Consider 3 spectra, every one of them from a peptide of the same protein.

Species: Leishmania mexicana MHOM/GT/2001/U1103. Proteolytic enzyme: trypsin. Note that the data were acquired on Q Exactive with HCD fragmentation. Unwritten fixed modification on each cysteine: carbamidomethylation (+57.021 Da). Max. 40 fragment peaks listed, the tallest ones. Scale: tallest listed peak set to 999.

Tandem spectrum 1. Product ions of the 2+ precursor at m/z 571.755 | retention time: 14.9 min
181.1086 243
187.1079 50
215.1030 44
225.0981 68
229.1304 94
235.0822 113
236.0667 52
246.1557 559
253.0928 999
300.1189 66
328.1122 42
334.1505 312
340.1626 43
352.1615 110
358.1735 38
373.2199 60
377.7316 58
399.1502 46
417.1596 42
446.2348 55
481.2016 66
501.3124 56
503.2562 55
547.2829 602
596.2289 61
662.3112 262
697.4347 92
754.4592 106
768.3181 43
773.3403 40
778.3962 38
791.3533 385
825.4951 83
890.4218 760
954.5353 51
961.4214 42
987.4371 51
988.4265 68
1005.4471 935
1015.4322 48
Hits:
#1 HDVEDTAEAR: high
Peak labels: y2 = 246.1557; y4 = 446.2348; y5 = 547.2829; y6 = 662.3112; y7 = 791.3533; y8 = 890.4218; y9 = 1005.4471; b2 = 253.0928; b3 = 352.1615; b4 = 481.2016; b5 = 596.2289; b7 = 768.3181; y2-NH3 = 229.1304; y3-NH3 = 358.1735; y7-H2O = 773.3403; y9-H2O = 987.4371; y9-NH3 = 988.4265; b2-H2O = 235.0822; b3-H2O = 334.1505; a2 = 225.0981; internal DV-CO = 187.1079; internal DV = 215.1030; internal EDTA = 417.1596

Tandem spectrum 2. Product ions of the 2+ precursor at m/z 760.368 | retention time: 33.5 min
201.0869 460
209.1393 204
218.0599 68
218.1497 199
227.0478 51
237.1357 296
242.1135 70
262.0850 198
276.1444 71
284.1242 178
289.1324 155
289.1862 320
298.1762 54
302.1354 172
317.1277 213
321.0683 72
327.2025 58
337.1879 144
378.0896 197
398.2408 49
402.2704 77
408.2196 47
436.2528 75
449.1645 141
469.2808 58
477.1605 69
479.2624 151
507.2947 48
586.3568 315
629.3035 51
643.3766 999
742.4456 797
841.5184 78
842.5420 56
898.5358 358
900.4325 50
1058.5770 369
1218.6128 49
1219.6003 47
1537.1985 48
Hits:
#1 AETCCGVVGPSIAAK: very high
Peak labels: y2 = 218.1497; y3 = 289.1862; y4 = 402.2704; y6 = 586.3568; y7 = 643.3766; y8 = 742.4456; y9 = 841.5184; y10 = 898.5358; y11 = 1058.5770; b2 = 201.0869; b3 = 302.1354; b3-H2O = 284.1242; internal CG = 218.0599; internal GPS = 242.1135; internal TC = 262.0850; internal PSI = 298.1762; internal CGV = 317.1277; internal CC = 321.0683; internal CCG = 378.0896; internal CCGV = 477.1605

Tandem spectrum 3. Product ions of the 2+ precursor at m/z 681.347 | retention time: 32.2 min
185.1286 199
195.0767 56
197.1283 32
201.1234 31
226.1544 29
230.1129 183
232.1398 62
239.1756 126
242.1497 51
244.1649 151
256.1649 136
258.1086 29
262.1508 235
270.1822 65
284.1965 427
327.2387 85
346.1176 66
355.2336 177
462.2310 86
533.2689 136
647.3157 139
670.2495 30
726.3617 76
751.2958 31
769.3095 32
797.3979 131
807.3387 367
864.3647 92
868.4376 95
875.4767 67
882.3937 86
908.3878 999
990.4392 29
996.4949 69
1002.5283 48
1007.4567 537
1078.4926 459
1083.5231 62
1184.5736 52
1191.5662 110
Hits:
#1 VALAVTCNAAESR: very high
Peak labels: y2 = 262.1508; y4 = 462.2310; y5 = 533.2689; y6 = 647.3157; y7 = 807.3387; y8 = 908.3878; y9 = 1007.4567; y10 = 1078.4926; b3 = 284.1965; b4 = 355.2336; y9-NH3 = 990.4392; a4 = 327.2387; internal AL = 185.1286; internal VT = 201.1234; internal ALA = 256.1649; internal CNA = 346.1176

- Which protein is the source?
  Uncharacterized protein (LMXM_01_0540, E9AJE1).

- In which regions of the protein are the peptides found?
  VALAVTCNAAESR (212-224), AETCCGVVGPSIAAK (309-323), HDVEDTAEAR (506-515).

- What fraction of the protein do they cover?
  In residues: 38 of 701, or 5%.